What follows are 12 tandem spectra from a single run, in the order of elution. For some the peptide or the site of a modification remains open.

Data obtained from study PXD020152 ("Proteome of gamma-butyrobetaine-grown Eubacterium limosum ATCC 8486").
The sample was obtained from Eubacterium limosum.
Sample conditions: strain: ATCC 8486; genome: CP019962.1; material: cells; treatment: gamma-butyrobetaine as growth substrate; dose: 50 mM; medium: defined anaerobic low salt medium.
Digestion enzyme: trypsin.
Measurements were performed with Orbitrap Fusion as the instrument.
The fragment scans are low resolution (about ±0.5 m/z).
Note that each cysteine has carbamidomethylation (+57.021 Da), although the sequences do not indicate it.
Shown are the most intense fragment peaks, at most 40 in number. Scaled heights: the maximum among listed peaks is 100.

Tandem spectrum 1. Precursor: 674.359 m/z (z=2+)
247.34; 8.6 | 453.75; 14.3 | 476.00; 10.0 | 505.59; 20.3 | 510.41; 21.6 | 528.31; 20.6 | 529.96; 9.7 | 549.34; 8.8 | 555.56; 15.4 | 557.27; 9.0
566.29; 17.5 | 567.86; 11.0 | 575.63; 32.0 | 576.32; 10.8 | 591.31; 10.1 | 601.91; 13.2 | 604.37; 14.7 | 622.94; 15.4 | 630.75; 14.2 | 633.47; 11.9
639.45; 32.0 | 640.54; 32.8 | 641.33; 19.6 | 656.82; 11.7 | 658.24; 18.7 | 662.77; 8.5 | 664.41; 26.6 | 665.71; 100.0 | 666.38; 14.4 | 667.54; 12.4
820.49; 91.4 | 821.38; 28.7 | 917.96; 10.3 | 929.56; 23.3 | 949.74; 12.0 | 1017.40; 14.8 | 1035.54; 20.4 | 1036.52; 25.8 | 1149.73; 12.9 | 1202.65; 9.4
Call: unassigned

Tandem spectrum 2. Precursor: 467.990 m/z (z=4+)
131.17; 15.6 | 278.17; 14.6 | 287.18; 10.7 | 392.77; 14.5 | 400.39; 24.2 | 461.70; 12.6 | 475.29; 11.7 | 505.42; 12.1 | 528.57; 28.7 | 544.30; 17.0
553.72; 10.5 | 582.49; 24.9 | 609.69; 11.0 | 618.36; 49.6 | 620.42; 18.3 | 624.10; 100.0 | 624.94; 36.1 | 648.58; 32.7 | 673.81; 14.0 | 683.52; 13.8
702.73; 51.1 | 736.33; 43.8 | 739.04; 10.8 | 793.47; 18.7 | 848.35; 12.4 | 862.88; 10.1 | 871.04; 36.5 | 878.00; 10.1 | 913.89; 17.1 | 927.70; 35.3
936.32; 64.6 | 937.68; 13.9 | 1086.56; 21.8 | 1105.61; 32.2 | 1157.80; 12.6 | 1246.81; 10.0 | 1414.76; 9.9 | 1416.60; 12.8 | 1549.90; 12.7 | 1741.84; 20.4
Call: not identified

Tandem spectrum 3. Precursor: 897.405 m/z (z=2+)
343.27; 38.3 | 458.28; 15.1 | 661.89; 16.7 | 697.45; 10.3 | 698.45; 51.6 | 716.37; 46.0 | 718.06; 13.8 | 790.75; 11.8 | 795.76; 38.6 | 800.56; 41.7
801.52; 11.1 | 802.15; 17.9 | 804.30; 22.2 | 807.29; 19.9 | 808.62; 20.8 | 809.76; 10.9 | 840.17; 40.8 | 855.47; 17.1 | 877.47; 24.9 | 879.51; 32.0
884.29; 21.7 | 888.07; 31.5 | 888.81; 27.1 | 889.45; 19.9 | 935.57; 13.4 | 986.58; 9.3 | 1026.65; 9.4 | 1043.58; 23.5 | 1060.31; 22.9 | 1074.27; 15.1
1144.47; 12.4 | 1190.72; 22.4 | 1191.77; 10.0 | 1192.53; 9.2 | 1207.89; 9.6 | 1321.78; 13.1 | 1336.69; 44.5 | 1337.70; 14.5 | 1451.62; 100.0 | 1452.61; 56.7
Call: unassigned

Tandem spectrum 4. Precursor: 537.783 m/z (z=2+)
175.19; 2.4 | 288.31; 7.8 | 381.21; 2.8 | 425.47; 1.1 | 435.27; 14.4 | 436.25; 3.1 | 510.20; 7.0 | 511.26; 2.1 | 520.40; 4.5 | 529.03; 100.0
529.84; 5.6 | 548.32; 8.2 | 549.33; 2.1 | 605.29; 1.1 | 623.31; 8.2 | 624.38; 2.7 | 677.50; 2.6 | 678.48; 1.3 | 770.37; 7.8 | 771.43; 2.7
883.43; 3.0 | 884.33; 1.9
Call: QPGDELFLR
Confidence: very strong
Assignments:
precursor-H2O(2+)	529.03
y3	435.27
b6-NH3	623.31
y4	548.32
y2	288.31
b7-NH3	770.37
b5-NH3	510.20
y3 13C	436.25
b8-NH3	883.43
b4-NH3	381.21
b7-NH3 13C	771.43
b6-NH3 13C	624.38
y5	677.50
y1	175.19
b5-NH3 13C	511.26
y4 13C	549.33
b8-NH3 13C	884.33
y5 13C	678.48

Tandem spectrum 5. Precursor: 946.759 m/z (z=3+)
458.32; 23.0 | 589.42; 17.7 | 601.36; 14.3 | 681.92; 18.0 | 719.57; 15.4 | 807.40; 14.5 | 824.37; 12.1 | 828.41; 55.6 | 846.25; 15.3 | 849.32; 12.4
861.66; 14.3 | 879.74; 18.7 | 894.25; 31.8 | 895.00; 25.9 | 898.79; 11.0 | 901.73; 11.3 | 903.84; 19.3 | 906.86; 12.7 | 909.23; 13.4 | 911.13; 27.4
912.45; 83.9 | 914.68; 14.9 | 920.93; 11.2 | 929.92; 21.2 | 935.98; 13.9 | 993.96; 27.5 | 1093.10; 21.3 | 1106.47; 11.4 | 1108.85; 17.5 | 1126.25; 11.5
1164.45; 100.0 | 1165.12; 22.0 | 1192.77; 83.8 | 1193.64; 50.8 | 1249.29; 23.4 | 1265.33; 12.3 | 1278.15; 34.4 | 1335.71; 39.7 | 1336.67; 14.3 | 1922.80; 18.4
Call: unknown

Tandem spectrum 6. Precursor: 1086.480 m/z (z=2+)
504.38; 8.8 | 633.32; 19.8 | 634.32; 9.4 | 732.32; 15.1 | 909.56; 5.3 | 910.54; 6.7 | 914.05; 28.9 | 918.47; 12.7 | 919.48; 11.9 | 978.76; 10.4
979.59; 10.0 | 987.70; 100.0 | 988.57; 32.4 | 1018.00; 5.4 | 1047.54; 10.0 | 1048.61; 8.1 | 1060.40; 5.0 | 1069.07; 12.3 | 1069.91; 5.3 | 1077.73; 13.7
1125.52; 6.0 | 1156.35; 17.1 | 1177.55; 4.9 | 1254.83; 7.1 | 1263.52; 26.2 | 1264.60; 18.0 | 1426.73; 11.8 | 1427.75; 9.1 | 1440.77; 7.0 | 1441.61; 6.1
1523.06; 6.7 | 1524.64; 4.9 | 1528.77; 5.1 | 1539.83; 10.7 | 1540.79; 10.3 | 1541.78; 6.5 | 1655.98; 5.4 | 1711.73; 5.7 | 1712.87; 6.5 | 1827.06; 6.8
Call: none found

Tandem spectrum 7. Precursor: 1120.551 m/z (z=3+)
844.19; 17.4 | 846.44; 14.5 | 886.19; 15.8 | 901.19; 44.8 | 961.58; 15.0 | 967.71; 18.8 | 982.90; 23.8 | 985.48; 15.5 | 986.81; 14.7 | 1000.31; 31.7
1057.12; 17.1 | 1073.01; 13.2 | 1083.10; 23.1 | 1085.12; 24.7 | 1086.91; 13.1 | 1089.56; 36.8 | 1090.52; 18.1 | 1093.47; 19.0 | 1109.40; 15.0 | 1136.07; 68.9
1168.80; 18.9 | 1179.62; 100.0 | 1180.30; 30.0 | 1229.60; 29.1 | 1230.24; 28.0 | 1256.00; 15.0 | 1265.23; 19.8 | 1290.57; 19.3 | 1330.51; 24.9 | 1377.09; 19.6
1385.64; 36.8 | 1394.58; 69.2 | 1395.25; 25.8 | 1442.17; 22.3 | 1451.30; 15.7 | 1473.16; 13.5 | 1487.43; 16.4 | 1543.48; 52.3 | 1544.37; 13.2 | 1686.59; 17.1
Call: no confident match

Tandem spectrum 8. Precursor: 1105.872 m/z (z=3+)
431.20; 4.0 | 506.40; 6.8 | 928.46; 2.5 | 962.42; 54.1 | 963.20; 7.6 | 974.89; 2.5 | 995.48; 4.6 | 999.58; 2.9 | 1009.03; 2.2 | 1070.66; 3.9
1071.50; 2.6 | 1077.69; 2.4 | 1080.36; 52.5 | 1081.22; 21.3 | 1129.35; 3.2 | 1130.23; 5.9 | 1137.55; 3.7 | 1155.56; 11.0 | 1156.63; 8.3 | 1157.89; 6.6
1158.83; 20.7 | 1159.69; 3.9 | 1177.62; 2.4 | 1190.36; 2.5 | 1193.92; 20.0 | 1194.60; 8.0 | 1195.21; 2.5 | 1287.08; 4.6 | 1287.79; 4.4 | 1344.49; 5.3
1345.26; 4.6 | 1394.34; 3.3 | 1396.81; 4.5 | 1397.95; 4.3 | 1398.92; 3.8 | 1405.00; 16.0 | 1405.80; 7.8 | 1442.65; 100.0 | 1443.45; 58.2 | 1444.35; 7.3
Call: no reliable match

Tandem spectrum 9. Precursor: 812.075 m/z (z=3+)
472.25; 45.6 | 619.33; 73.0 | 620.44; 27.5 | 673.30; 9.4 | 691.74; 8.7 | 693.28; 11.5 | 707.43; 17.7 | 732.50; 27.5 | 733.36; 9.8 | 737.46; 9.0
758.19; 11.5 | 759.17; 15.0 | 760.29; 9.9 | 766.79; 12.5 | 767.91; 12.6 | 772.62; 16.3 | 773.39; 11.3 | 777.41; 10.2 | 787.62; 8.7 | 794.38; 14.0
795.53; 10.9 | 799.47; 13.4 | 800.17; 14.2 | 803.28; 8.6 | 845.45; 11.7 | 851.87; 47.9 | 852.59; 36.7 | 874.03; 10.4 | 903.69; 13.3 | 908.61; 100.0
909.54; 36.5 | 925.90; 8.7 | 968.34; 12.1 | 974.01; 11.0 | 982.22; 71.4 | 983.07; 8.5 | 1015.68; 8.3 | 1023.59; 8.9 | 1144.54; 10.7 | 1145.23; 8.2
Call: DVDMVKNEEELETGILFPVEK
Confidence: strong
Assignments:
b16(2+)	908.61
y5	619.33
b17(2+)	982.22
b15(2+)	851.87
y4	472.25
y5 13C	620.44
y6	732.50
b12-H2O(2+)	707.43
b13(2+)	766.79
y7	845.45
b20(2+)	1144.54
y15(2+)	874.03
y6 13C	733.36

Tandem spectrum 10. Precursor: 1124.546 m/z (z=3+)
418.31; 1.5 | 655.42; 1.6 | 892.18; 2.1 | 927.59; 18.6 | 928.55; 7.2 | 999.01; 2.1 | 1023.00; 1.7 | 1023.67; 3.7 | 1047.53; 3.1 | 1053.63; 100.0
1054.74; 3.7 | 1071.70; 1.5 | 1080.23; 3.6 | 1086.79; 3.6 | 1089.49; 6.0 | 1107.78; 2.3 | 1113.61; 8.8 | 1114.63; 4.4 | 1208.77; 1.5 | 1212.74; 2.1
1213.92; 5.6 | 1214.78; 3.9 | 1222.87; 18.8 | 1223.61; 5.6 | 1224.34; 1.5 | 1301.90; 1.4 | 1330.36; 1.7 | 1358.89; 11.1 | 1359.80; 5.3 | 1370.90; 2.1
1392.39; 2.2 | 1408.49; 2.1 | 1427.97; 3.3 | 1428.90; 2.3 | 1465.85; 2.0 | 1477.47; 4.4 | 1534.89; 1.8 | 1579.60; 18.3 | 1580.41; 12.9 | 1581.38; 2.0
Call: none found

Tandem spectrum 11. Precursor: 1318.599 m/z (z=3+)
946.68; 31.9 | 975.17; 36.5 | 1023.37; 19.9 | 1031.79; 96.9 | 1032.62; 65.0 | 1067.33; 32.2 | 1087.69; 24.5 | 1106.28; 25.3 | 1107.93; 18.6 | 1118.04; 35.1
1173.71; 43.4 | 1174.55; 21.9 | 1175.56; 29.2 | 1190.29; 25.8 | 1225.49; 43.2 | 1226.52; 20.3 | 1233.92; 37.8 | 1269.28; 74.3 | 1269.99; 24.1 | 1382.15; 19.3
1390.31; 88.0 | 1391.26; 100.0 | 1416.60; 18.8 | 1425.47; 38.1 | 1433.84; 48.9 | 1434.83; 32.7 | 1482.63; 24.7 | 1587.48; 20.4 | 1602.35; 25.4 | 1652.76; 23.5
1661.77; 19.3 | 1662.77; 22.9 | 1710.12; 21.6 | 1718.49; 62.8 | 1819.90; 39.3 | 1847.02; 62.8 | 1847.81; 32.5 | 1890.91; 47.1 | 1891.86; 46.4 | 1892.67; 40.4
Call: none found

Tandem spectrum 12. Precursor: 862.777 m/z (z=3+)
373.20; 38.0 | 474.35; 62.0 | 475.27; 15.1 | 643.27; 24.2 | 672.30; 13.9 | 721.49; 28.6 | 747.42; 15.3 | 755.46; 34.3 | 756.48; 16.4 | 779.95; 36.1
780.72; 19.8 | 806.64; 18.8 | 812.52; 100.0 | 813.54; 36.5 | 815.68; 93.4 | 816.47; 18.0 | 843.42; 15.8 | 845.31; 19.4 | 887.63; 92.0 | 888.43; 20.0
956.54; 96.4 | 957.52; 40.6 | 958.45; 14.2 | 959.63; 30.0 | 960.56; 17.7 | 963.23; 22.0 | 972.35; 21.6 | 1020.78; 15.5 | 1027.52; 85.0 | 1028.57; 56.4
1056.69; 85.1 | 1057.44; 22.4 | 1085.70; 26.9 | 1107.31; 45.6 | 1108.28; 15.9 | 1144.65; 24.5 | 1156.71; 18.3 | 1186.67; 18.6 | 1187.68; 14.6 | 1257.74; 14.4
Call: unassigned